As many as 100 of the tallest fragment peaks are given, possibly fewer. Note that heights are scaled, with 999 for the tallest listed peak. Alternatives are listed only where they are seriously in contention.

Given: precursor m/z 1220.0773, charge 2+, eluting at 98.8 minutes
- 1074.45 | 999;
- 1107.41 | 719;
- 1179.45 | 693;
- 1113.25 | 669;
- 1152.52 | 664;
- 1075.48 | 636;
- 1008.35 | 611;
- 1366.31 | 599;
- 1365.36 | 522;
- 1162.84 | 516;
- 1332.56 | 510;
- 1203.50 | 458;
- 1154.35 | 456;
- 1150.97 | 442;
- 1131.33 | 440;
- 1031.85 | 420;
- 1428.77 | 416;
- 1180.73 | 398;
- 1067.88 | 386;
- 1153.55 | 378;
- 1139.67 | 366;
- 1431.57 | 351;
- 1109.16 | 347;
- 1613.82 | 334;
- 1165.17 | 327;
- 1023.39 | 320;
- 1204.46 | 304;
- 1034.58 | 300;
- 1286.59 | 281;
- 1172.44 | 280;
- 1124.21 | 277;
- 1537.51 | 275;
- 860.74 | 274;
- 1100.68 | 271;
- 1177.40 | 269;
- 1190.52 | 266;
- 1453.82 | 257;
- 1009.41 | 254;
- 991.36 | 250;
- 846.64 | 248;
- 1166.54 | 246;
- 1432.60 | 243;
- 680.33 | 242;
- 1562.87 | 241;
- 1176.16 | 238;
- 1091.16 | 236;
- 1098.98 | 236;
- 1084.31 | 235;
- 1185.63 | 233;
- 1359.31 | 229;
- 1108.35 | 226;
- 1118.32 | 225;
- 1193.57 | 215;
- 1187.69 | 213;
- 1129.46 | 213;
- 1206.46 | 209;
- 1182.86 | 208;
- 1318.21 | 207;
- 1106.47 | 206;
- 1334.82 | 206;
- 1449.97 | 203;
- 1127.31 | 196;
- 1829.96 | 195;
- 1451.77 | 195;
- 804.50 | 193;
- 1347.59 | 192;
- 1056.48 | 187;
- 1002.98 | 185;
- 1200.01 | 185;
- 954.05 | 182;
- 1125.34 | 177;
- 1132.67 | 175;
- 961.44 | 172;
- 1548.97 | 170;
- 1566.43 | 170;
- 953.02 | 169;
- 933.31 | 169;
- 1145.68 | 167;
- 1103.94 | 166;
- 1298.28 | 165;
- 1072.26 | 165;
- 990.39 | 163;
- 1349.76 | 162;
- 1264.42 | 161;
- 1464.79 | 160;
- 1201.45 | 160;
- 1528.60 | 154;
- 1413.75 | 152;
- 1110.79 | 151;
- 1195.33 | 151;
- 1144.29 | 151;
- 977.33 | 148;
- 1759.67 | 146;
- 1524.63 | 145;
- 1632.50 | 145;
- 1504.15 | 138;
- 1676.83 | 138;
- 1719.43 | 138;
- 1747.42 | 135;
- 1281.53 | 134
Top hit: (+57.02)-TGDYWNDVVEEPVNTDLFLR (prob. 0.35) or other (prob. 0.65)
Precursor neutral mass: 2438.140 Da
Marked peaks: y8 (977.33), y9 (1074.45), y10 (1203.50), y11 (1332.56), y12 (1431.57), b5 (680.33), b8 (1008.35), b9 (1107.41), b11 (1365.36), y9-18 (1056.48), b8-18 (990.39), b8-17 (991.36), y15 or b15-17 (1759.67), b8 13C (1009.41), y9 13C (1075.48), b9 13C (1108.35), y10 13C (1204.46), y12 13C (1432.60)

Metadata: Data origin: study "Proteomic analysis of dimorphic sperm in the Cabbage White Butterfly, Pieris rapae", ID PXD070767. Species: Pieris rapae rapae. The study characterizes the sperm proteome of the Cabbage White butterfly, comparing fertilizing eupyrene sperm with anucleate apyrene sperm. Sperm morphs were separated by panning from wild-caught adult males, pooled three males per biological replicate (six per morph), and analyzed label-free with technical replicates. The protease used was trypsin. Peptides were fragmented with CID and the spectra were recorded on Orbitrap Fusion Lumos. MS2 resolution: low (0.5 m/z tolerance).